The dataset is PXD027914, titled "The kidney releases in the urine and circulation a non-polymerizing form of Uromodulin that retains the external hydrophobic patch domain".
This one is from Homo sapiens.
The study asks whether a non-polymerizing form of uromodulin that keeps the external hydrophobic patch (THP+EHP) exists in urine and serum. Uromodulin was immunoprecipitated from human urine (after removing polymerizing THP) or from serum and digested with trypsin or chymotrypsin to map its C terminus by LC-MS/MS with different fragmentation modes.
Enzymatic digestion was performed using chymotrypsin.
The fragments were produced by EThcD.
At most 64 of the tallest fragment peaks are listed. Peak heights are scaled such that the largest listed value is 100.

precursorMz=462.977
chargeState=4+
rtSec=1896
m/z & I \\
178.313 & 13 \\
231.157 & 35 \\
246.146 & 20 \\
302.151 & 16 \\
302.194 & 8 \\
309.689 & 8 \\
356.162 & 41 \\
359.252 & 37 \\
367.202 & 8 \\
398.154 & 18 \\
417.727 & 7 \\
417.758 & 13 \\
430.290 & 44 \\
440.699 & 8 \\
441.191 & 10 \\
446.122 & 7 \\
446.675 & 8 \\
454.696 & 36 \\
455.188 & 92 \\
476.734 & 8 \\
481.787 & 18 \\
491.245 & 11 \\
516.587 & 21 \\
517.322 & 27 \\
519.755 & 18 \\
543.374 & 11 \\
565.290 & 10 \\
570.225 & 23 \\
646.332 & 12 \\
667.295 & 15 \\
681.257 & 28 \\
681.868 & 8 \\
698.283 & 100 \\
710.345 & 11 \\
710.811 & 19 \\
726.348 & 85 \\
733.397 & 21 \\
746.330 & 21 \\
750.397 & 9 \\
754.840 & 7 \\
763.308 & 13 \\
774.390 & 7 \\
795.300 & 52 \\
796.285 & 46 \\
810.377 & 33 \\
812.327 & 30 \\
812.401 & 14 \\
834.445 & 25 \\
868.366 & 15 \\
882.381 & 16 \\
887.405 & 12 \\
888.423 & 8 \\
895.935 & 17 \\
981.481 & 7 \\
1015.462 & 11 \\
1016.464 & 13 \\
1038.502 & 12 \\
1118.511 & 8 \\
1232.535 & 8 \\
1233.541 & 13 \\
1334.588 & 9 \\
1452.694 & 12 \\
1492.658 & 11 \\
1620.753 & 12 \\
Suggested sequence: RGKASTDTM[Oxidation]GRPC[Carbamidomethyl]LPW 0.99
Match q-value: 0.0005 | Protein match: Urokinase-type plasminogen activator (PLAU, P00749) | Residues: 79-94 | Taxon: Homo sapiens | Neutral mass: 1847.879 Da
Marked peaks: y2+ at 302.151, z6+ at 812.401, z8+ at 1016.464, z10+ at 1232.535, z11++ at 667.295, z12++ at 710.811, z13++ at 746.330, z14++ at 810.377, b14+++ at 516.587, c2+ at 231.157, c3+ at 359.252, c4+ at 430.290, c5+ at 517.322, c6++ at 309.689, c7+ at 733.397, c7++ at 367.202, c8+ at 834.445, c8++ at 417.727, c9+ at 981.481, c9++ at 491.245, c10+ at 1038.502, c10++ at 519.755, c12++ at 646.332, c13++ at 726.348, z9+H+ at 1118.511, z10+H+ at 1233.541, z11+H+ at 1334.588, z13+H+ at 1492.658, z14+H+ at 1620.753